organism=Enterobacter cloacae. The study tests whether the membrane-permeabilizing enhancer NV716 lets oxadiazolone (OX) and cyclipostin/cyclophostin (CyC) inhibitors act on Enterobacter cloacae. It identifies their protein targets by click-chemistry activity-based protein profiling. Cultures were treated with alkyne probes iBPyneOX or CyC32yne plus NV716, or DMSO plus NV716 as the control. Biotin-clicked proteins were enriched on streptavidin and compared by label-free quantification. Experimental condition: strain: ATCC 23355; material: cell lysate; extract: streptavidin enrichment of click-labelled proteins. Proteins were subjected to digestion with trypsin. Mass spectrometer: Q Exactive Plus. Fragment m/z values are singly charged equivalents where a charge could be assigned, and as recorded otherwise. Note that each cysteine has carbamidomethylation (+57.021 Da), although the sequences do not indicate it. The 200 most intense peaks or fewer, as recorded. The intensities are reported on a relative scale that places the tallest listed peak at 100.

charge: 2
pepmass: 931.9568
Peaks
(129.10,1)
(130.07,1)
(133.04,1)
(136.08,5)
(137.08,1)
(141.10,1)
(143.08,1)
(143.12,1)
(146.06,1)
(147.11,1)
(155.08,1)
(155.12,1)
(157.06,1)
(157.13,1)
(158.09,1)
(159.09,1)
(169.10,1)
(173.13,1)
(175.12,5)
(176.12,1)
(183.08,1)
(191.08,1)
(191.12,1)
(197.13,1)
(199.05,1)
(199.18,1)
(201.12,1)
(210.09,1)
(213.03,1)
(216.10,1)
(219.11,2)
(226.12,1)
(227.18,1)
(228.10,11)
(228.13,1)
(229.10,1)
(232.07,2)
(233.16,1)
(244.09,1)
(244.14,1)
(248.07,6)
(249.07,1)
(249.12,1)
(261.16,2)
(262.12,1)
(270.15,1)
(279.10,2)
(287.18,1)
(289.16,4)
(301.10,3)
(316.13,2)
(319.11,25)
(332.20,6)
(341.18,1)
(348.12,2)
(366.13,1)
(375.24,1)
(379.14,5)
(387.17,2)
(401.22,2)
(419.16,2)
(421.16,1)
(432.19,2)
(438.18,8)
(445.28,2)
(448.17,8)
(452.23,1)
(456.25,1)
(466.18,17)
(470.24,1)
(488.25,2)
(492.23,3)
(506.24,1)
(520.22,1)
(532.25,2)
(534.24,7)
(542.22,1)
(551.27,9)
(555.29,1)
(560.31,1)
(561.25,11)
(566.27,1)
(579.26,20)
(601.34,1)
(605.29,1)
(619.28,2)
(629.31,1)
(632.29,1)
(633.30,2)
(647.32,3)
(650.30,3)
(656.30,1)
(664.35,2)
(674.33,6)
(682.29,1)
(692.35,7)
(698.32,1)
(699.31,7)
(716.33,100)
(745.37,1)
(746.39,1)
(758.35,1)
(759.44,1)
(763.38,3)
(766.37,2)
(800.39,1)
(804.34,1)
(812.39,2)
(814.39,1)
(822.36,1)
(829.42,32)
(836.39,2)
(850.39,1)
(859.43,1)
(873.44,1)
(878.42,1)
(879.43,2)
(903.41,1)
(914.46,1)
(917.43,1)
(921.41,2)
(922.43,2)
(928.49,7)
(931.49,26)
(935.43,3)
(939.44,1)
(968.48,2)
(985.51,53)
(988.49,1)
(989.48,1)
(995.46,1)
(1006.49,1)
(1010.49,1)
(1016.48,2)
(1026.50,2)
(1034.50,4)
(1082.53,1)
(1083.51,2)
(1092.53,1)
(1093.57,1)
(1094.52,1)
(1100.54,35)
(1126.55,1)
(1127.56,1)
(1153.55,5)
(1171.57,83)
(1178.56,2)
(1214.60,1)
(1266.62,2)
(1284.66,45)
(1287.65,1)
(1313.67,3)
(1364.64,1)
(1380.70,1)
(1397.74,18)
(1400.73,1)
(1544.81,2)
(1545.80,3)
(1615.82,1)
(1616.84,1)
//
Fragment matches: y6 (716.33), y11 (1171.57), y9 (985.51), y12 (1284.66), y10 (1100.54), y7 (829.42), b3 (319.11), b5 (579.26), y13 (1397.74), b4 (466.18), b5-18 (561.25), a5 (551.27), b4-18 (448.17), a4 (438.18), b6 (692.35), y6-17 (699.31), y8 (928.49), b2 (248.07), b6-18 (674.33), int. AFL (332.20), int. CAF (379.14), y1 (175.12), y2 (289.16), b10 (1034.50), y14 isotope (1545.80), b3-18 (301.10), int. CAFL (492.23), b7 (763.38), b9 (935.43), a6 (664.35), int. FL (261.16), y4 (532.25), y10-17 (1083.51), y5 (619.28), y14 (1544.81), y9-17 (968.48), y7-17 (812.39), int. AF (219.11), y16-18^2 (879.43), int. CA (232.07), int. AFLI (445.28), b10-18 (1016.48), a10 (1006.49), y6-18 (698.32), int. LI-28 (199.18), b7-18 (745.37), int. FL-28 (233.16), b9-18 (917.43), int. AF-28 (191.12), immonium C(cam) (133.04), y10-18 (1082.53), b8 (878.42), int. NE-28 (216.10), int. PSNEN (542.22), b2 isotope (249.07), y1-17 (158.09), int. LI (227.18), int. NE (244.09), y1 isotope (176.12)
Top hit: SCAFLIADGVIPSNENR 99%
Chemical formula: C79H127N23O27S; Theoretical neutral mass: 1861.8992 Da; Explained intensity: 79%; Bonds covered: 14 of 16; Protein match: Alanine--tRNA ligase (alaS, A0A7H8UDQ4); Location: 290-306